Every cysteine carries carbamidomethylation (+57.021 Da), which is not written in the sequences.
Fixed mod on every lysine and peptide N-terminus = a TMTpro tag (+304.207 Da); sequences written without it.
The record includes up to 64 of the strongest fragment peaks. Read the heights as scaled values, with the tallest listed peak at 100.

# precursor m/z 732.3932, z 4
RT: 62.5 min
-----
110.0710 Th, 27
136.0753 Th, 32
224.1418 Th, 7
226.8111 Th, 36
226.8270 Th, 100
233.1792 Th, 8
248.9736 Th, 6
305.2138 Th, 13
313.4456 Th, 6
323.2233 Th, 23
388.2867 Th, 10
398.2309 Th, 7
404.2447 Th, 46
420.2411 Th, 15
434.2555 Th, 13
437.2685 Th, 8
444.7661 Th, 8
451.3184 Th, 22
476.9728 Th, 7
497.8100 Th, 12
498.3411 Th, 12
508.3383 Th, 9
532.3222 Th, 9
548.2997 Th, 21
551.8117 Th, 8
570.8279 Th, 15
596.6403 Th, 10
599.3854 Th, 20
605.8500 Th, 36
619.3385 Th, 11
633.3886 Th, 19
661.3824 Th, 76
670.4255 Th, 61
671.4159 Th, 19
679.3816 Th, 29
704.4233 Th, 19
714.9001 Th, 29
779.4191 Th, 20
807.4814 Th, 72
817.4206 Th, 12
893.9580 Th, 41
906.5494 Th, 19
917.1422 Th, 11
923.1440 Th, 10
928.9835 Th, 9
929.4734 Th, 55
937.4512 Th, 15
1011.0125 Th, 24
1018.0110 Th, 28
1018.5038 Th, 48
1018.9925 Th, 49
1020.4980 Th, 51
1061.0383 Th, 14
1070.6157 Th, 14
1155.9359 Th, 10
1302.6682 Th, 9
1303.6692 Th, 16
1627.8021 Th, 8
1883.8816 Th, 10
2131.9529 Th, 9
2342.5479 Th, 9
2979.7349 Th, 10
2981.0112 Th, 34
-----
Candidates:
1. AEGKSEFAENDAYVHATPLIR | 98%
Theoretical neutral mass: 2925.5482 Da | Precursor mass error: -1.5 ppm | Intensity explained: 41% | Bonds covered: 12 of 20 | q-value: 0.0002 | Observed mass: 2925.544 Da | Order not fixed by the main ion series: A1-K4, S5-E6, N10-D11, P18-R21
Fragment matches: {"y4": 498.34, "y5": 599.39, "y6": 670.43, "y7": 807.48, "y7++": 404.24, "y8": 906.55, "y10++": 570.83, "b4++": 497.81, "b6++": 605.85, "b7++": 679.38, "b8++": 714.90, "b9++": 779.42, "b11++": 893.96, "b12++": 929.47, "b13++": 1011.01, "y11-H2O++": 619.34, "b5-H2O++": 532.32, "H immonium": 110.07, "Y immonium": 136.08, "intact tag": 305.21}

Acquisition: Protease for the digest: trypsin. Tandem mass spectra were obtained on Orbitrap Fusion Lumos.